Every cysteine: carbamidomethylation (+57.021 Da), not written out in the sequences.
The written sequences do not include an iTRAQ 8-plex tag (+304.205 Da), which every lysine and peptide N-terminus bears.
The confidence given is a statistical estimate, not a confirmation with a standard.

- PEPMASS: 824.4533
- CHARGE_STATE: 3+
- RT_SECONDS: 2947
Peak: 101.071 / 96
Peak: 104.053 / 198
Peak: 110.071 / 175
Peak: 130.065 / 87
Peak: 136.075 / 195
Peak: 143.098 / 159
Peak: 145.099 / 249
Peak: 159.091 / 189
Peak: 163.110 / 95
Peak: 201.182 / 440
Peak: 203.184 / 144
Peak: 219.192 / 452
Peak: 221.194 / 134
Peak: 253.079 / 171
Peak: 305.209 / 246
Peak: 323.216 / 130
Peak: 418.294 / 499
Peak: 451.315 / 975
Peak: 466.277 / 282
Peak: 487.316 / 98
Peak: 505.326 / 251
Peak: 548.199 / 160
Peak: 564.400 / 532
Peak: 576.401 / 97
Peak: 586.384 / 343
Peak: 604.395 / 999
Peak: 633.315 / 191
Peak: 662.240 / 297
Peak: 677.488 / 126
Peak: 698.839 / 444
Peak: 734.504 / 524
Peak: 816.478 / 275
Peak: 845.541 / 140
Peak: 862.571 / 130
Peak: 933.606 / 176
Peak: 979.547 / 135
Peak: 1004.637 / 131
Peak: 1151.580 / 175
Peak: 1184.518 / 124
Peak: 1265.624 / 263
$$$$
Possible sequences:
* LSVPDYGDNMAAAQGLLK, probability 99%
Modifications: only the fixed ones; Chemical formula: C95[13C]14H179N27[15N]2O33S; Monoisotopic mass: 2470.3351 Da; Mass error: +1.2 ppm; Matched intensity: 65%; Backbone bonds with an ion: 14 of 17; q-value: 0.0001; From protein: Spectrin alpha chain (C7M84_018870, A0A3R7LUE4); Location: 1841-1858; Species: Penaeus vannamei; Cleavage: one end was not made by the enzyme; Order not fixed by the main ion series: P4-D5, G7-D8, M10-A11
Ion assignments:
451.315  y_1
564.400  y_2
677.488  y_3
734.504  y_4
862.571  y_5
933.606  y_6
1004.637  y_7
418.294  b_1
505.326  b_2
604.395  b_3
816.478  b_5
979.547  b_6
1151.580  b_8
1265.624  b_9
845.541  y_5-NH3
487.316  b_2-H2O
586.384  b_3-H2O
576.401  a_3
548.199  internal-PDYGD
662.240  internal-PDYGDN
101.071  immonium Q
104.053  immonium M
136.075  immonium Y

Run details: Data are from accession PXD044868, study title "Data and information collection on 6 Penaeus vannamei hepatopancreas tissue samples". Source species: Penaeus vannamei. Sample conditions: material: hepatopancreas; treatment: white spot syndrome virus infection; time: 12 h post infection. Protease used: trypsin. Instrument used: Q Exactive HF.